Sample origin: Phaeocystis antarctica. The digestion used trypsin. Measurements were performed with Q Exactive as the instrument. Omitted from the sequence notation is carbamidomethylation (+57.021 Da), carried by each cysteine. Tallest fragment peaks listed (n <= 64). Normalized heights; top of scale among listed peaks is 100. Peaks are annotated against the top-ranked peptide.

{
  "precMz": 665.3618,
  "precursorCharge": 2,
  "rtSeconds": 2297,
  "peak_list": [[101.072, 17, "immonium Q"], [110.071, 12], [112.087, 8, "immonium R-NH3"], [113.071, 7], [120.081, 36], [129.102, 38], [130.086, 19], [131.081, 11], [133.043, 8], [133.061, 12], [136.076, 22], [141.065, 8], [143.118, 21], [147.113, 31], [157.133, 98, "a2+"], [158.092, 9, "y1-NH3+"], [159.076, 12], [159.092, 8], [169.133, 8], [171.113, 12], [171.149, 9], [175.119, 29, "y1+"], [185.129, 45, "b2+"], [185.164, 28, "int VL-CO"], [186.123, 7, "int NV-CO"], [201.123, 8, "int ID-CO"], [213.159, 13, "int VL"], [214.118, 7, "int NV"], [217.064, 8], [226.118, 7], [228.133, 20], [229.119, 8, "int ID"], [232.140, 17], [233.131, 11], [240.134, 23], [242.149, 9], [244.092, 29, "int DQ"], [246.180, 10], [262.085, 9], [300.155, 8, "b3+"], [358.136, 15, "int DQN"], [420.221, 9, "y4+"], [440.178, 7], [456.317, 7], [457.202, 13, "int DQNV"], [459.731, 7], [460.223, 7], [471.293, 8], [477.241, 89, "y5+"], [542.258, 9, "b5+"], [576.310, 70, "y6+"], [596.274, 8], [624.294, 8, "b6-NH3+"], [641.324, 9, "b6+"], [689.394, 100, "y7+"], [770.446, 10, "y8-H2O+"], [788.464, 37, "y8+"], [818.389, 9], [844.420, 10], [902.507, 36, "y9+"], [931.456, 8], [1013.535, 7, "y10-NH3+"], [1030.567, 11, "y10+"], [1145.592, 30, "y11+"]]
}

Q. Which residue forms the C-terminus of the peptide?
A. Arginine, i.e. R.

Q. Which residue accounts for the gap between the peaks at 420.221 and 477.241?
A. Measured gap 57.020 versus residue mass 57.021: a match to glycine (G).

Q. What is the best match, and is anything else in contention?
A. AIDQNVLVGGSTR
Confidence: firm, 99%

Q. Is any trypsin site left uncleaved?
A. There are none.